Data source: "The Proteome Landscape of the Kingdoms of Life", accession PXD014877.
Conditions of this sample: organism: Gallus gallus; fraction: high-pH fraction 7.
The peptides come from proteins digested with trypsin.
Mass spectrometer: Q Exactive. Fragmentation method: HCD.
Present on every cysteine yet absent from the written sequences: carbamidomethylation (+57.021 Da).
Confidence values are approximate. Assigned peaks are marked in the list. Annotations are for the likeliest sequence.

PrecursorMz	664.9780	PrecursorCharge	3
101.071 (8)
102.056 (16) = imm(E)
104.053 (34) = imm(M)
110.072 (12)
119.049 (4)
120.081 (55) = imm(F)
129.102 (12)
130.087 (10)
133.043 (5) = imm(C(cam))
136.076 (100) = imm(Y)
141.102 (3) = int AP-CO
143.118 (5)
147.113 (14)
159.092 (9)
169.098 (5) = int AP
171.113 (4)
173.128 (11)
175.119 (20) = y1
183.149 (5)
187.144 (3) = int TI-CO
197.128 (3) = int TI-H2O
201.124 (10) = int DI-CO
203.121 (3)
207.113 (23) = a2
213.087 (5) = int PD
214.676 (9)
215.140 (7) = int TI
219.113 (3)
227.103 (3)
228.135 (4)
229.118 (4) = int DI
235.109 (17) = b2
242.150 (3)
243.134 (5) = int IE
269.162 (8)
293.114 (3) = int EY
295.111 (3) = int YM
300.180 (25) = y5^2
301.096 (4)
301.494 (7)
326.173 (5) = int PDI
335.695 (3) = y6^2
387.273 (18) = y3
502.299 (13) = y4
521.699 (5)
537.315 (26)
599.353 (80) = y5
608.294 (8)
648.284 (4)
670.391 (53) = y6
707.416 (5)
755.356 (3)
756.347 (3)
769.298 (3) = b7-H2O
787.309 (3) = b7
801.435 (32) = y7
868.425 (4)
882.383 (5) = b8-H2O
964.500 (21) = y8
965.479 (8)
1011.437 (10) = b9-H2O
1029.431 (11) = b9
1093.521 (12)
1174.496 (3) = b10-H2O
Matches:
1) AYSFCGTIEYMAPDIVR: confident
PTMs: only the fixed ones; Calculated monoisotopic mass: 1991.9121 Da; Matched intensity: 74%; Bond coverage: 9 of 16; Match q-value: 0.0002; Precursor neutral mass: 1991.912 Da